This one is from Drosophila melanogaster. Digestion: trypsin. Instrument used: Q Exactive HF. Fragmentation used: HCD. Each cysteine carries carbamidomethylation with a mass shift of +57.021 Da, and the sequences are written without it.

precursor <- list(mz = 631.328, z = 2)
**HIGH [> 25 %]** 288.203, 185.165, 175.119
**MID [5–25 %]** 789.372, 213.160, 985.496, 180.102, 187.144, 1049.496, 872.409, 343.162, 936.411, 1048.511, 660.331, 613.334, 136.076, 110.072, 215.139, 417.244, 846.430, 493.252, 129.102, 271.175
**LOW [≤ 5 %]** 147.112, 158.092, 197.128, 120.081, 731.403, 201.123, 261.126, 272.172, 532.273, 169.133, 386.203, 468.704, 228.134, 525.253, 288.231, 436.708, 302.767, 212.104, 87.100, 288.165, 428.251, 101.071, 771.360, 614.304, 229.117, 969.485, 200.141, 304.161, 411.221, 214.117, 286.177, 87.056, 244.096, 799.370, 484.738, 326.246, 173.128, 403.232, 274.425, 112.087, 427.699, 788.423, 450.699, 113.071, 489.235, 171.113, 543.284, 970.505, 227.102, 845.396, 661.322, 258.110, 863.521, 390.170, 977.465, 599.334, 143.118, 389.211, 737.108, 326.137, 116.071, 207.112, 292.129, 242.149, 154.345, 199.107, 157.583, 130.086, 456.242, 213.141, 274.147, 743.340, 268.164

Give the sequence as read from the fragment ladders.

The uncharged mass of the precursor at m/z 631.328 (2+) is 1260.641 Da.

y-ion ladder, read starting at the C-terminus, from H2O plus a proton (19.018):
y1 175.119: +156.101 = R
y2 304.161: +129.042 = E
y3 417.244: +113.083 = L/I
y4 532.273: +115.029 = D
y5 660.331: +128.058 = Q
y6 789.372: +129.041 = E
y7 936.411: +147.039 = M(+15.99)
y8 1049.496: +113.085 = L/I
The whole peptide (MH+) lies 212.15 above the last y ion, matching maybe L/I + V; order not shown

b series, N-terminal end first, starting from the mass of a proton (1.007):
b2 213.160: +212.153 = maybe L/I + V; order not shown
b3 326.246: +113.086 = L/I
b 845.396: +519.150 = unidentified residues
MH+ minus water minus the last b ion: 398.24 = unidentified residues

Sequence with mass gaps: [212.153 Da]LM[Oxidation]EQDLER. L is written for L/I.

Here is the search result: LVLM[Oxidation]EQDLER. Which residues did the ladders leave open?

Gap 212.153 -> LV (212.152)
The whole peptide comes to 1260.638 Da, against 1260.641 measured.

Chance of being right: 0.99
Identified fragments:
  185.165 a2
  175.119 y1
  789.372 y6
  213.160 b2
  985.496 y8-CH4SO
  1049.496 y8
  872.409 y7-CH4SO
  936.411 y7
  660.331 y5
  417.244 y3
  493.252 y8-CH4SO 2+
  158.092 y1-NH3
  532.273 y4
  468.704 y7 2+
  525.253 y8 2+
  436.708 y7-CH4SO 2+
  101.071 immonium Q
  771.360 y6-H2O
  304.161 y2
  326.246 b3
  112.087 immonium R-NH3
  489.235 int VLM[Oxidation]E
  845.396 b7
  390.170 int LM[Oxidation]E